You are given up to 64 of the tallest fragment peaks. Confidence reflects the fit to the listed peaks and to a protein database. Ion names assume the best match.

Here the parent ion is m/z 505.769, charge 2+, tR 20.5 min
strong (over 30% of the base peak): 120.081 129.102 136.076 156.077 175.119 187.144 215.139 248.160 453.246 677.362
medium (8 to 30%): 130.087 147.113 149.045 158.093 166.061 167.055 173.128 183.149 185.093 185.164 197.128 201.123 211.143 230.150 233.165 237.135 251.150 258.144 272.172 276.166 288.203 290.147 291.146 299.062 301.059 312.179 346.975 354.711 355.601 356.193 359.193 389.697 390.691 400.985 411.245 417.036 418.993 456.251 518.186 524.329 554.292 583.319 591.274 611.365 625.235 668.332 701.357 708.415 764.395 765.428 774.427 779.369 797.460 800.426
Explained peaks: 156.077 y1 +H, 356.193 y3 +SL, 453.246 y4 +P, 554.292 y5 +T, 668.332 y6 +N, 215.139 b2 +TL, 251.150 y2-H2O, 779.369 y7-NH3, 389.697 y7-H2O²⁺, 197.128 b2-H2O, 187.144 a2
Call: TLQNTPSLH (confidence 0.99)
Mods: none; Theoretical neutral mass: 1009.5193 Da; Explained intensity: 23%; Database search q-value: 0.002; Protein match: Peroxisomal membrane protein PEX16 (PEX16, Q9Y5Y5); Protein positions: 177-185; Taxon: Homo sapiens; Precursor neutral mass: 1009.523 Da; Termini: one end was not made by the enzyme; Residues the ladder does not order: T1-L2, S7-L8

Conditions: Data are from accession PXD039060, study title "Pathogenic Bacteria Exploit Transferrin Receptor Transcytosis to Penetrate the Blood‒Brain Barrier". Source organism: Homo sapiens. Conditions of this sample: strain: HBMEC (human brain microvascular endothelial cells). enzyme=trypsin. Fragmentation: HCD; instrument: Q Exactive HF.